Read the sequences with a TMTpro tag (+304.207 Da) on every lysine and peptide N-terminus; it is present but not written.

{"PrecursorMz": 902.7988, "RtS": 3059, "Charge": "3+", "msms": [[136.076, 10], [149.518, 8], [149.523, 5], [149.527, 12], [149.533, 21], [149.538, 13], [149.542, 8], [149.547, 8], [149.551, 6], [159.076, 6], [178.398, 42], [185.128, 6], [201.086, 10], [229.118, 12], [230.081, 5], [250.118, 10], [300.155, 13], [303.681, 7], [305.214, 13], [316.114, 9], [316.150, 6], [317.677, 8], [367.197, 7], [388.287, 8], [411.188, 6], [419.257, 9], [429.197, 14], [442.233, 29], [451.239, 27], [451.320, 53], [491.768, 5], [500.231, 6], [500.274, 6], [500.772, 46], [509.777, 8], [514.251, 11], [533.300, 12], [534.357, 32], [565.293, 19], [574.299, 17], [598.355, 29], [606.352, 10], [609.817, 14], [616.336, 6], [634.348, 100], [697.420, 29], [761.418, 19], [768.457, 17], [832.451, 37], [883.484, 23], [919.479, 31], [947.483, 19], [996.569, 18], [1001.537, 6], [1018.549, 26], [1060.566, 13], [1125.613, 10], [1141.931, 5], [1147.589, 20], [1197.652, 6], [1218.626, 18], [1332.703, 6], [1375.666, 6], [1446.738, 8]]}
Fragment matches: 451.320 -> y1 +K, 598.355 -> y2 +M[Oxidation], 761.418 -> y3 +Y, 947.483 -> y5 +DA, 1060.566 -> y6 +L, 1375.666 -> y9 +DAE, 419.257 -> b1 +N, 533.300 -> b2 +N, 634.348 -> b3 +T, 832.451 -> b5 +PT, 919.479 -> b6 +S, 1018.549 -> b7 +V, 1147.589 -> b8 +E, 1218.626 -> b9 +A, 1446.738 -> b11 +LD, 534.357 -> y2-CH4SO, 697.420 -> y3-CH4SO, 768.457 -> y4-CH4SO, 883.484 -> y5-CH4SO, 996.569 -> y6-CH4SO, 1125.613 -> y7-CH4SO, 616.336 -> b3-H2O, 606.352 -> a3, 185.128 -> int(AL), 201.086 -> int(EA), 229.118 -> int(VE), 300.155 -> int(TPT), 316.114 -> int(DAE), 316.150 -> int(SVE), 429.197 -> int(EALD), 514.251 -> int(PTSVE), 136.076 -> immonium Y, 305.214 -> cleaved tag
Candidate sequences:
* NNTPTSVEALDAELDAYM[Oxidation]K (confidence 0.99)
Elemental formula: C104[13C]14H190N24[15N]4O41S
Matched intensity: 63%
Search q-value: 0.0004
Precursor neutral mass: 2705.375 Da

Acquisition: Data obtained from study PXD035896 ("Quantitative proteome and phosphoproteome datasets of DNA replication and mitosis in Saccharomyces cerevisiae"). Species of origin: Saccharomyces cerevisiae. The sample: strain: W303; material: cells; genotype: wild type; medium: YEPD (yeast extract, peptone, glucose); method: TMT isobaric labelling. Protease: trypsin. MS2 fragmentation method: HCD.